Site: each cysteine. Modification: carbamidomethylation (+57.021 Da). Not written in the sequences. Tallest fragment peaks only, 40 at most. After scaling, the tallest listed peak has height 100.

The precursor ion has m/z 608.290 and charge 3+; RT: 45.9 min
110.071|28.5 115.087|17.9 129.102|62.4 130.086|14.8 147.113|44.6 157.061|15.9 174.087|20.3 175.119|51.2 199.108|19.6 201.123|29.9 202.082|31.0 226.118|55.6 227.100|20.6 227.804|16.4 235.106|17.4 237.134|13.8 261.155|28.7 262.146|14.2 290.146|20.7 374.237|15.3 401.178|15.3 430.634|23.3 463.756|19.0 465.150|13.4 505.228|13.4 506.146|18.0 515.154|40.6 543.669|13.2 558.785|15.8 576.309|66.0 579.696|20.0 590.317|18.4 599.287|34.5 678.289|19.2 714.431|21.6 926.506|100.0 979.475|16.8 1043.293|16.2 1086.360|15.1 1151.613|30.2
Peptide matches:
1) NSDEPEPQPDSQRPVK - 0.90
Mods: none; Formula: C75H119N23O30; Calculated monoisotopic mass: 1821.8493 Da; Explained intensity: 38%; Cleavages seen: 5 of 15; Measured neutral mass: 1821.848 Da
Fragment matches: y8 (926.506); y10(2+) (576.309); y1-H2O (129.102); y1 (147.113); b2 (202.082); y10 (1151.613); y6 (714.431); a2 (174.087); y8(2+) (463.756); y1-NH3 (130.086)

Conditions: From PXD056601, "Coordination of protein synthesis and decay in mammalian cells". The analysed material came from Mus musculus. The protease here was trypsin. Instrument and fragmentation method: Orbitrap Exploris 480, HCD.